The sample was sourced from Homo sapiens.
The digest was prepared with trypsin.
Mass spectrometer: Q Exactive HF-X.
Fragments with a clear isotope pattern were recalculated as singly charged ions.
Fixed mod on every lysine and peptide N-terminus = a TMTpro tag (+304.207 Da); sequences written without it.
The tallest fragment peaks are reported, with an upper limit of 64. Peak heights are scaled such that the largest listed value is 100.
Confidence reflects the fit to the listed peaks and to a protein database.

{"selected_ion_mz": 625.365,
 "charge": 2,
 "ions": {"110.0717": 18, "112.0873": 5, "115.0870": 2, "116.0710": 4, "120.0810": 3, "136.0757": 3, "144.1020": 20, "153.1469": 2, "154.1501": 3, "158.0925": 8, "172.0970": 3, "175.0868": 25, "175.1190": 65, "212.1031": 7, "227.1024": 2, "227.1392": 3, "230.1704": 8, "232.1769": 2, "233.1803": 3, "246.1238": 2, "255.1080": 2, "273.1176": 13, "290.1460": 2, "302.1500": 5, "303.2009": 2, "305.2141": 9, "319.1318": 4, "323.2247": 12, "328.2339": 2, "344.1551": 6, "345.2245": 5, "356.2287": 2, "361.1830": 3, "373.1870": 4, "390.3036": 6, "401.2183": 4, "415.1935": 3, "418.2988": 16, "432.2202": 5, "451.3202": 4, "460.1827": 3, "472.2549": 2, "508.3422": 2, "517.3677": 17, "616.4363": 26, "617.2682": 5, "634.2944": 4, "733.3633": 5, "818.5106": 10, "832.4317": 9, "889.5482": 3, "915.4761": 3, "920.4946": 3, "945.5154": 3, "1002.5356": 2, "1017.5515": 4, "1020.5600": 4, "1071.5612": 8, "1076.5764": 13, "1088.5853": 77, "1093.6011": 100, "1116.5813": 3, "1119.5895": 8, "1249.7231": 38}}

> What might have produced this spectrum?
{"LVVW[Oxidation]AADR": "90%"}

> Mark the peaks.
{"175.1190": "y1+", "1249.7231": "precursor+", "616.4363": "b3+", "517.3677": "b2+", "418.2988": "b1+", "273.1176": "y2-NH3+", "818.5106": "b4+", "305.2141": "cleaved tag", "832.4317": "y7+", "158.0925": "y1-NH3+", "344.1551": "y3-NH3+", "390.3036": "a1+", "112.0873": "immonium R-NH3", "733.3633": "y6+", "432.2202": "y4+", "617.2682": "y5-NH3+", "401.2183": "VVW[Oxidation] internal", "634.2944": "y5+", "373.1870": "VW[Oxidation]A internal", "460.1827": "W[Oxidation]AAD internal", "415.1935": "y4-NH3+", "889.5482": "b5+", "361.1830": "y3+", "290.1460": "y2+", "472.2549": "VVW[Oxidation]A internal"}

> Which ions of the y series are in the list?
y1, y2, y3, y4, y5, y6 and y7.